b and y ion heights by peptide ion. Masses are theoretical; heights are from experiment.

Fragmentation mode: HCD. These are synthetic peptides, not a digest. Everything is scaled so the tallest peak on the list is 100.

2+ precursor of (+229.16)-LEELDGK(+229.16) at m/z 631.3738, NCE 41
919.493,17 <y6>;
886.472,9 <b6>;
829.450,43 <b5>;
790.451,15 <y5>;
714.424,15 <b4>;
661.408,19 <y4>;
601.339,45 <b3>;
548.324,20 <y3>;
472.297,54 <b2>;
433.297,100 <y2>;
376.276,65 <y1>;
343.254,43 <b1>;
331.208,6 <y4(2+)>

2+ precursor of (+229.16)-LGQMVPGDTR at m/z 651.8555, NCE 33
1128.592,1 <b9>;
1027.544,37 <b8>;
960.457,6 <y9>;
775.377,2 <y7>;
758.443,21 <b5>;
659.375,14 <b4>;
644.336,2 <y6>;
545.268,5 <y5>;
528.334,6 <b3>;
400.276,2 <b2>;
343.254,7 <b1>;
276.167,100 <y2>;
175.119,7 <y1>

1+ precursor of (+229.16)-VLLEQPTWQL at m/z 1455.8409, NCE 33
1324.746,8 <b9>;
1196.688,7 <b8>;
1010.608,18 <b7>;
909.561,7 <b6>;
812.508,100 <b5>;
772.399,3 <y6>;
684.449,82 <b4>;
644.340,18 <y5>;
555.407,43 <b3>;
446.240,3 <y3>;
442.323,49 <b2>;
329.239,35 <b1>;
260.160,3 <y2>

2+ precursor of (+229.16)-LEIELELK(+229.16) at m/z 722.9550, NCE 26
1102.656,62 <y7>;
1069.634,43 <b7>;
973.613,56 <y6>;
956.550,72 <b6>;
860.529,65 <y5>;
827.508,37 <b5>;
731.486,58 <y4>;
714.424,100 <b4>;
618.402,43 <y3>;
585.381,46 <b3>;
489.360,78 <y2>;
472.297,83 <b2>;
376.276,81 <y1>;
343.254,80 <b1>

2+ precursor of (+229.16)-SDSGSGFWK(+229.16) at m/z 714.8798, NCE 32
1112.557,18 <y8>;
1053.484,24 <b8>;
997.530,64 <y7>;
910.498,19 <y6>;
867.405,39 <b7>;
853.477,11 <y5>;
766.445,20 <y4>;
720.336,19 <b6>;
709.423,12 <y3>;
663.315,15 <b5>;
576.283,11 <b4>;
562.355,39 <y2>;
519.261,21 <b3>;
432.229,100 <b2>;
376.276,73 <y1>;
317.202,24 <b1>

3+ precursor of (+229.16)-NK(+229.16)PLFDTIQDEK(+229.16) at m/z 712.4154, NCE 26
1434.768,5 <y10>;
1387.835,3 <b8>;
1274.751,3 <b7>;
1173.703,2 <b6>;
1077.562,8 <y7>;
962.536,34 <y6>;
896.516,3 <y11(2+)>;
880.485,10 <b11(2+)>;
861.488,8 <y5>;
815.964,35 <b10(2+)>;
758.450,31 <b9(2+)>;
748.404,41 <y4>;
717.888,3 <y10(2+)>;
701.471,3 <b2>;
694.421,55 <b8(2+)>;
637.879,44 <b7(2+)>;
620.345,30 <y3>;
587.355,100 <b6(2+)>;
529.842,18 <b5(2+)>;
505.318,30 <y2>;
456.308,12 <b4(2+)>;
376.276,13 <y1>;
374.706,5 <y4(2+)>;
351.239,15 <b2(2+)>;
344.213,2 <b1>

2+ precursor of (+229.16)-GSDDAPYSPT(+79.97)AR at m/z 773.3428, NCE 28
1022.463,34 <b8>;
942.408,21 <y8>;
935.431,12 <b7>;
675.315,30 <b5>;
611.255,9 <y5>;
604.278,100 <b4>;
524.223,9 <y4>;
489.251,38 <b3>;
374.224,6 <b2>;
287.192,8 <b1>;
246.156,82 <y2>;
175.119,45 <y1>

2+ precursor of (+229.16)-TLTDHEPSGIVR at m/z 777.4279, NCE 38
1223.638,10 <y11>;
1110.563,10 <b8>;
1009.506,9 <y9>;
926.478,31 <b6>;
894.479,100 <y8>;
797.435,19 <b5>;
757.420,7 <y7>;
660.377,84 <b4>;
640.838,5 <b10(2+)>;
628.378,86 <y6>;
584.296,11 <b9(2+)>;
545.350,11 <b3>;
463.743,28 <b6(2+)>;
444.293,26 <y4>;
331.218,24 <b1>;
274.187,7 <y2>;
175.119,40 <y1>

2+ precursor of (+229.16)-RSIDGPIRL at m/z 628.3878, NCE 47
870.504,5 <y8>;
855.489,2 <b6>;
783.472,3 <y7>;
758.436,13 <b5>;
701.414,55 <b4>;
670.388,5 <y6>;
586.387,10 <b3>;
562.841,7 <b8(2+)>;
555.361,100 <y5>;
498.340,3 <y4>;
484.790,7 <b7(2+)>;
473.303,8 <b2>;
428.248,38 <b6(2+)>;
401.287,2 <y3>;
386.271,23 <b1>;
379.722,28 <b5(2+)>;
351.211,53 <b4(2+)>;
288.203,12 <y2>;
132.102,3 <y1>

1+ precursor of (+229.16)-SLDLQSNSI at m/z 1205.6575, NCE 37
1074.563,1 <b8>;
987.531,3 <b7>;
873.488,5 <b6>;
786.456,18 <b5>;
658.397,20 <b4>;
545.313,100 <b3>;
430.286,12 <b2>;
317.202,22 <b1>

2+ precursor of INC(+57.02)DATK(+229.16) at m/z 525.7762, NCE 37
823.418,46 <y5>;
663.387,69 <y4>;
548.361,88 <y3>;
477.323,100 <y2>;
388.165,8 <b3>;
376.276,84 <y1>;
228.134,32 <b2>

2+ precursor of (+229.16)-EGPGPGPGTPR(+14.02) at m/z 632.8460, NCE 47
979.505,5 <b9>;
906.479,34 <y10>;
878.457,19 <b8>;
849.458,13 <y9>;
752.405,7 <y8>;
724.383,87 <b6>;
695.383,15 <y7>;
667.361,6 <b5>;
598.331,13 <y6>;
570.308,100 <b4>;
541.309,16 <y5>;
513.287,11 <b3>;
416.234,60 <b2>;
387.235,4 <y3>;
359.213,71 <b1>;
286.187,38 <y2>;
271.158,4 <y5(2+)>;
189.135,51 <y1>

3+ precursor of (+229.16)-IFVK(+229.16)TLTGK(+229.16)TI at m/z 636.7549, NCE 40
1319.866,6 <y8>;
1261.828,7 <b7>;
1047.697,6 <b5>;
962.608,31 <y7>;
946.649,7 <b4>;
861.561,31 <y6>;
783.505,70 <y10(2+)>;
748.477,67 <y5>;
709.971,22 <y9(2+)>;
660.437,31 <y8(2+)>;
659.929,11 <b8(2+)>;
647.429,54 <y4>;
631.418,24 <b7(2+)>;
590.407,28 <y3>;
589.391,41 <b3>;
524.352,43 <b5(2+)>;
490.323,67 <b2>;
473.828,30 <b4(2+)>;
343.254,100 <b1>;
132.102,4 <y1>